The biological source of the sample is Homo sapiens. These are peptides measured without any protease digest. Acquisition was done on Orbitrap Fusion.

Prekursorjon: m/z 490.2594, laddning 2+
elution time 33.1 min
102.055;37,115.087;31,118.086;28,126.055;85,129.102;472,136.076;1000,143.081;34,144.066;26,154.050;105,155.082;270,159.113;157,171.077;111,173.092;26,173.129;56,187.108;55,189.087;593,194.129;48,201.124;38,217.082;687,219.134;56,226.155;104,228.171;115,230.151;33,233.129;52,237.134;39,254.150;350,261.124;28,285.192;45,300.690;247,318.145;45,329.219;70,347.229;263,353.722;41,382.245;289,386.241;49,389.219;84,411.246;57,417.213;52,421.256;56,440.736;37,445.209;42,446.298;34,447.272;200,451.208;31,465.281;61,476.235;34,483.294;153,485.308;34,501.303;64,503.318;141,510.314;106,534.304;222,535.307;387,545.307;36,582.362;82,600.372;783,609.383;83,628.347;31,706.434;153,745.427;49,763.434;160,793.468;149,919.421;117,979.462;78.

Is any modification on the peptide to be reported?
No modification to report.

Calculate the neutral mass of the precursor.
978.504 Da, found by subtracting 1.00728 from the m/z and multiplying the difference by 2.

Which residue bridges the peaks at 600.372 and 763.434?
The step is 163.062; tyrosine (Y) has residue mass 163.063 and matches it.

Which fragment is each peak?
imm Y (136.076) | y6 (600.372) | b2 (217.082) | a2 (189.087) | internal PGV (254.150) | internal PGVK (382.245) | internal PG (155.082) | y3 (347.229) | y6²⁺ (300.690) | y7 (763.434) | internal PGVKT (483.294) | y5 (503.318) | internal VK (228.171) | y6-H2O (582.362) | y3-H2O (329.219) | y2 (219.134) | internal YP-CO (233.129) | internal YPGV (417.213) | internal GVKT (386.241) | y7-H2O (745.427) | internal GVK (285.192) | internal YPG (318.145) | y2-H2O (201.124) | imm E (102.055) | y5-H2O (485.308) | y4 (446.298) | internal KT (230.151) | internal YP (261.124) | y1 (118.086)

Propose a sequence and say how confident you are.
SEYPGVKTV
How sure: high

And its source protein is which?
Neuronal acetylcholine receptor subunit alpha-7 (CHRNA7, P36544), residues 92 to 100.

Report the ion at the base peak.
The signal at m/z 136.076 is annotated imm Y: the immonium ion of tyrosine.

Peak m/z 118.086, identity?
m/z 118.086 is due to y1, that is, the last residue (V), charge 1+.